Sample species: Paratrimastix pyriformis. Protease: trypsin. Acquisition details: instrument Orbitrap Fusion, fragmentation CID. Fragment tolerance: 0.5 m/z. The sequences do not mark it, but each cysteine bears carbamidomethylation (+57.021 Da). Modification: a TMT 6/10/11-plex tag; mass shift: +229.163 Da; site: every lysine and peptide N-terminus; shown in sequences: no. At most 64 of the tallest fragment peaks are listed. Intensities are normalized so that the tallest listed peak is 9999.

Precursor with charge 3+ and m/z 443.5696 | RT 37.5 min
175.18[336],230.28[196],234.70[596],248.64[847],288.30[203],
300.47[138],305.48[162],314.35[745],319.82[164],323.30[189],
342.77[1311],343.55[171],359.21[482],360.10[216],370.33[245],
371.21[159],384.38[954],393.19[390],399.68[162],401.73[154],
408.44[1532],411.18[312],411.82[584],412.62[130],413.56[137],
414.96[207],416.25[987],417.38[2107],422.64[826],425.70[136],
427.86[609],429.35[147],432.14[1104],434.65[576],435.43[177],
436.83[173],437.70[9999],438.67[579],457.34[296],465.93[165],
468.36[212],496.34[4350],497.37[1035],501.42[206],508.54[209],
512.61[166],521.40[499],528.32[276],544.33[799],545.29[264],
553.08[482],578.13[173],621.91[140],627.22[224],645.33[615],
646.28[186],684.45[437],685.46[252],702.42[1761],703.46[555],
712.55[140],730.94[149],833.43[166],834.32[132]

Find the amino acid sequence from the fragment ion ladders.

Precursor: m/z 443.5696; charge: 3+; neutral mass: 1327.687 Da.

For the y series, read from the C-terminus and start from water plus a proton (19.018):
y1 175.18: +156.16 = R
y2 288.30: +113.12 = L/I
y3 416.25: +127.95 = Q
y4 544.33: +128.08 = Q
y5 645.33: +101.00 = T
y6 702.42: +57.09 = G
Between the last y ion and the whole peptide (MH+): 626.27 = a stretch of undetermined residues

For the b series, read from the N-terminus and start from a proton (1.007):
b1 359.21: +358.20 = E with the terminal +229.16
b2 496.34: +137.13 = H

Between the cleavages of b 496.34 and y 702.42, by the precursor mass: 130.94 = M

Sequence matched: EHMGTQQLR (theoretical mass 1327.687 Da). The mass differences alone cannot distinguish L from I.

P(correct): 0.99
What each peak is:
| m/z | ion |
|---|---|
| 175.18 | y1 |
| 248.64 | b2++ |
| 288.30 | y2 |
| 342.77 | b4++ or y6-H2O++ |
| 359.21 | b1 |
| 384.38 | b5-H2O++ |
| 393.19 | b5++ |
| 408.44 | y7-H2O++ |
| 416.25 | y3 |
| 417.38 | y7++ |
| 437.70 | p-H2O+++ |
| 457.34 | b6++ |
| 468.36 | a2 |
| 496.34 | b2 |
| 497.37 | b2 iso1 |
| 521.40 | b7++ |
| 544.33 | y4 |
| 545.29 | y4 iso1 |
| 645.33 | y5 |
| 646.28 | y5 iso1 |
| 702.42 | y6 |
| 703.46 | y6 iso1 |